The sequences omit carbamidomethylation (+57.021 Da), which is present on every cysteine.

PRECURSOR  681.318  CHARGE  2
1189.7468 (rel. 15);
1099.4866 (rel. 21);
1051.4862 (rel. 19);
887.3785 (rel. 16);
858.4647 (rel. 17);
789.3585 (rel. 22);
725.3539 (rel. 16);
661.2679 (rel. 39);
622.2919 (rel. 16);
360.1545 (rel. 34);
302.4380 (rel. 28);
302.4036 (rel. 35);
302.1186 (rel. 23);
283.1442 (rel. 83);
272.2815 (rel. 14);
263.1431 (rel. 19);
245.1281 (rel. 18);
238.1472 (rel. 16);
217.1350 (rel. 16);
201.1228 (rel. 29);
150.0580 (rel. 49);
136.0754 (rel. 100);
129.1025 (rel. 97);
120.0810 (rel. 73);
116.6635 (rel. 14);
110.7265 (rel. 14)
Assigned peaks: 150.0580 [y1 +M], 263.1431 [y2 +L], 622.2919 [y5 +PFD], 1051.4862 [y9], 1099.4866 [b9], 360.1545 [y3-H2O], 283.1442 [a2], 217.1350 [int(PF-CO)], 245.1281 [int(PF)], 302.1186 [int(PGM[Oxidation])], 661.2679 [int(PGM[Oxidation]PFD)], 120.0810 [imm. F], 136.0754 [imm. Y]
Proposed peptides:
- YFKPGM[Oxidation]PFDLM	possible, 40%
- YFKP[Oxidation]GMPFDLM	unlikely, 30%

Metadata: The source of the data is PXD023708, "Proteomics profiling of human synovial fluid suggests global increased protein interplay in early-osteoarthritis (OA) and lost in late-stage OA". Sample organism: Homo sapiens. Sample details: material: synovial fluid; clinical group: knee osteoarthritis. Protease for the digest: trypsin. Peptides were fragmented with HCD and the spectra were recorded on Q Exactive HF-X.